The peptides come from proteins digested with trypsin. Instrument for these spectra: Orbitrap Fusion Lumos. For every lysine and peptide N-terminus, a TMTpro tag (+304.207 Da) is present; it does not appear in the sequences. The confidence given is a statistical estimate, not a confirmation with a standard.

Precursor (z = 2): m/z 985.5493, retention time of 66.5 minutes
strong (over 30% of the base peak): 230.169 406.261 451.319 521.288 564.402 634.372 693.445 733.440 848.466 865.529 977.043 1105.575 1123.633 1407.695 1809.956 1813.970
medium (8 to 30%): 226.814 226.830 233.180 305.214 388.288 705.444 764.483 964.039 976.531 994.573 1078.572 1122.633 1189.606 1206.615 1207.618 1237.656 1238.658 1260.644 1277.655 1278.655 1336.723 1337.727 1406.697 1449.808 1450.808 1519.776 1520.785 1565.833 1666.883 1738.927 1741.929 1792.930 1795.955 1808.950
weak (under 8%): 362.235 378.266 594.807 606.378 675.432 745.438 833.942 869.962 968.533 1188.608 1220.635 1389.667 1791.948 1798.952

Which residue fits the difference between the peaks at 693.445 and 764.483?
A gap of 71.038 fits alanine (A), residue mass 71.037.

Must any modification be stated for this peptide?
No modifications to list.

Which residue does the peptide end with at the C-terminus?
Lysine, K.

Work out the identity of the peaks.
m/z 521.29: b2
m/z 451.32: y1
m/z 848.47: b5
m/z 634.37: b3
m/z 564.40: y2
m/z 733.44: b4
m/z 977.04: precursor-NH3 2+
m/z 1407.70: b10 M+1
m/z 1105.58: b7
m/z 693.45: y3
m/z 865.53: y5
m/z 1123.63: y7 M+1
m/z 406.26: b1
m/z 1238.66: y8 M+1
m/z 305.21: tag ion
m/z 1122.63: y7
m/z 1237.66: y8
m/z 976.53: b6
m/z 1406.70: b10
m/z 764.48: y4
m/z 1207.62: b8 M+1
m/z 1206.62: b8
m/z 994.57: y6
m/z 1337.73: y9 M+1
m/z 705.44: a4
m/z 1278.66: b9 M+1
m/z 1277.66: b9
m/z 1519.78: b11
m/z 1189.61: b8-H2O M+1
m/z 1449.81: y10
m/z 1336.72: y9
m/z 675.43: y3-H2O
m/z 1220.64: y8-NH3
m/z 1389.67: b10-NH3
m/z 378.27: a1
m/z 1188.61: b8-H2O
m/z 606.38: a3

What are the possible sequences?
TDLVDQETAELK
Certainty: 0.99

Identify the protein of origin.
Glutamyl-tRNA amidotransferase (Bd0240, Q6MR59), residues 74 to 85.

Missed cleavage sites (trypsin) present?
Zero missed sites.

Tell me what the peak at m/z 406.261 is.
The ion b1 accounts for m/z 406.261: the first residue (T), charge 1+.

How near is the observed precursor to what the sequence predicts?
We calculate m/z 985.5505, so the error is -1.2 ppm.